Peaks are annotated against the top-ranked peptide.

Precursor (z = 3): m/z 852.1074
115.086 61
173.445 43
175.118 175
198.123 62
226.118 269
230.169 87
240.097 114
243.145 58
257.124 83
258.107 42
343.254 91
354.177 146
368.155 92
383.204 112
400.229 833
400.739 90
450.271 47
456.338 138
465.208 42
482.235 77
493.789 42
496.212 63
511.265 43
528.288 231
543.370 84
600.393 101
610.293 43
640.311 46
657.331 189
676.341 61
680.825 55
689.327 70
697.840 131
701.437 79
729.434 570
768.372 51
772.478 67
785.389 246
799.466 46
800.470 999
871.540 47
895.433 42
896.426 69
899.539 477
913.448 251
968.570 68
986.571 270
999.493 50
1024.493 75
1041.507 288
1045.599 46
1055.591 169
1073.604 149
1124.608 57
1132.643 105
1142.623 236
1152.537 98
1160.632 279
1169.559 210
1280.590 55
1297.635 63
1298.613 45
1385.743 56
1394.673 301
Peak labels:
175.118 → y1 +R
400.229 → y3 +PQ
528.288 → y4 +Q
657.331 → y5 +E
785.389 → y6 +Q
913.448 → y7 +Q
1041.507 → y8 +Q
1169.559 → y9 +Q
1297.635 → y10 +Q
1394.673 → y11 +P
697.840 → y11++
343.254 → b1 +[+229.1629]-L
456.338 → b2 +L
543.370 → b3 +S
600.393 → b4 +G
729.434 → b5 +E
800.470 → b6 +A
899.539 → b7 +V
986.571 → b8 +S
1073.604 → b9 +S
1160.632 → b10 +S
1385.743 → b12 +PQ
383.204 → y3-NH3
511.265 → y4-NH3
895.433 → y7-H2O
896.426 → y7-NH3
1152.537 → y9-NH3
1280.590 → y10-NH3
689.327 → y11-NH3++
1055.591 → b9-H2O
1142.623 → b10-H2O
701.437 → a5
772.478 → a6
871.540 → a7
1132.643 → a10
198.123 → int(PQ-CO)
226.118 → int(PQ)
240.097 → int(QE-H2O)
257.124 → int(QQ)
258.107 → int(QE)
354.177 → int(PQQ)
482.235 → int(PQQQ)
610.293 → int(PQQQQ)
230.169 → whole tag
Match: [+229.1629]-LLSGEAVSSSPQQQQQEQPQR, probability 0.99
Modified residues: a TMT 6/10/11-plex tag on the N-terminus
Monoisotopic mass: 2553.2986 Da
Precursor neutral mass: 2553.300 Da
Order not fixed by the main ion series: P19-Q20

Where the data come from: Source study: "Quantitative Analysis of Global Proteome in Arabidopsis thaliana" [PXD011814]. Sample source (organism): Arabidopsis thaliana. Liquid nitrogen grinding, urea lysis, TCA precipitation, trypsin digestion, TMT 6-plex labelling, high pH RP-HPLC into 18 fractions, nanoLC-MS/MS on Q Exactive with EASY-nLC 1000. Conditions of this sample: material: seedling. Protease for the digest: trypsin. Spectra from Q Exactive, fragmentation method HCD.